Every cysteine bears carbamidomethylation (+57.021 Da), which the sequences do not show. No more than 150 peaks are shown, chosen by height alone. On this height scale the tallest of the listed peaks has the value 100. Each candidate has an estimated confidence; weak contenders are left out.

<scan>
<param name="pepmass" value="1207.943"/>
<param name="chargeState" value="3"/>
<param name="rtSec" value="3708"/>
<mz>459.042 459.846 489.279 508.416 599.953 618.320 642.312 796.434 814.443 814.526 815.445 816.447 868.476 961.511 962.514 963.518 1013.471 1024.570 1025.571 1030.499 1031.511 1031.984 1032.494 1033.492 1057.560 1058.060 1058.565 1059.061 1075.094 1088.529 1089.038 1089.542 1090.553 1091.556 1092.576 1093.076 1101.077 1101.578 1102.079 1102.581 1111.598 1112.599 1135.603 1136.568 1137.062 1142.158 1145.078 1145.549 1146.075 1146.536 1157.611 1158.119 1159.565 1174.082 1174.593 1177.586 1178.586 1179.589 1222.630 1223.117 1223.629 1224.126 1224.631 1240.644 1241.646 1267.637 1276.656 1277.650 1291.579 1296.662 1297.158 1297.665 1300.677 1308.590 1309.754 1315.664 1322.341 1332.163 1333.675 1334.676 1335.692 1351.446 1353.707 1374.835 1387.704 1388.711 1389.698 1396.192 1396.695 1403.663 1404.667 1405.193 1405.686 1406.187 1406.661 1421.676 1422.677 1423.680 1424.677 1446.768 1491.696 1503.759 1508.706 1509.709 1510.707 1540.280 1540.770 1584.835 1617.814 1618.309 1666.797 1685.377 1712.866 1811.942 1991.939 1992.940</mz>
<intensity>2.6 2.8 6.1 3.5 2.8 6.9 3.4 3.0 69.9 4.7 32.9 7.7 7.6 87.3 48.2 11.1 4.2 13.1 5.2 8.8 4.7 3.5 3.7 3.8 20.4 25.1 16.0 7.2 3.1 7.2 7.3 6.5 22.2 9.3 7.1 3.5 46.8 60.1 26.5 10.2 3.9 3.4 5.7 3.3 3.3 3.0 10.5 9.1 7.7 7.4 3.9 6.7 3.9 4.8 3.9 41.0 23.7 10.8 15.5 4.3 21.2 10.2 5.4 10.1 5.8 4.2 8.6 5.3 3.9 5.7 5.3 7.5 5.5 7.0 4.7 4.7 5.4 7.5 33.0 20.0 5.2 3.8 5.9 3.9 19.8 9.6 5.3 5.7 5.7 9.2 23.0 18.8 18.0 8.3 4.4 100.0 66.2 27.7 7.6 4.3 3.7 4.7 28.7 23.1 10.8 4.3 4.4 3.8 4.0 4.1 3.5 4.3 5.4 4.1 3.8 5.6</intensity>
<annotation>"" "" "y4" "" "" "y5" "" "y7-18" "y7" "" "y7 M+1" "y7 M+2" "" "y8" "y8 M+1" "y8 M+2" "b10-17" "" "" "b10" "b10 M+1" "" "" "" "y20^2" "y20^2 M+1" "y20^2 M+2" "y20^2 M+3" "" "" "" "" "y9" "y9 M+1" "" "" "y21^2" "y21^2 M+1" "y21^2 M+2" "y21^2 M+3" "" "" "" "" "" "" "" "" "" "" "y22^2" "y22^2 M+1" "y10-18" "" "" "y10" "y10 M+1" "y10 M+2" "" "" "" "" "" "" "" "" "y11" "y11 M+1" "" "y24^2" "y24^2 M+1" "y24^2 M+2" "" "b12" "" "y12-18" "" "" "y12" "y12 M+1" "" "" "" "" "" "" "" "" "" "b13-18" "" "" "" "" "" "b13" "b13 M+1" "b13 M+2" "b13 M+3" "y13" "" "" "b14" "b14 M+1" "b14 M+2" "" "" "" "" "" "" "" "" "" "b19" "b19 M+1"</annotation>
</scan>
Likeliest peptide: GSQSAINQMIDYISPEGSIALLGVSEFPVEVNTR (prob. 90%)
Monoisotopic mass: 3620.8032 Da
Matched intensity: 69%
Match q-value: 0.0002
Measured neutral mass: 3620.807 Da
Order taken from the database: G1-I10, D11-Y12, P15-I19, A20-L21, P28-V29, V31-R34

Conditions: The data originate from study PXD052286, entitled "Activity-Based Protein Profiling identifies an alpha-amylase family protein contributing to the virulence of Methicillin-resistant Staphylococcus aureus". In terms of species, the sample is from Staphylococcus aureus. Sample conditions: strain: USA300 JE2; material: cells; medium: tryptic soy agar with 100 mM MgCl2; time: 24 h growth; extract: streptavidin enrichment of probe-labelled proteins. Proteins were cut into peptides with trypsin. For these measurements the instrument was LTQ Orbitrap and fragmentation was done by CID.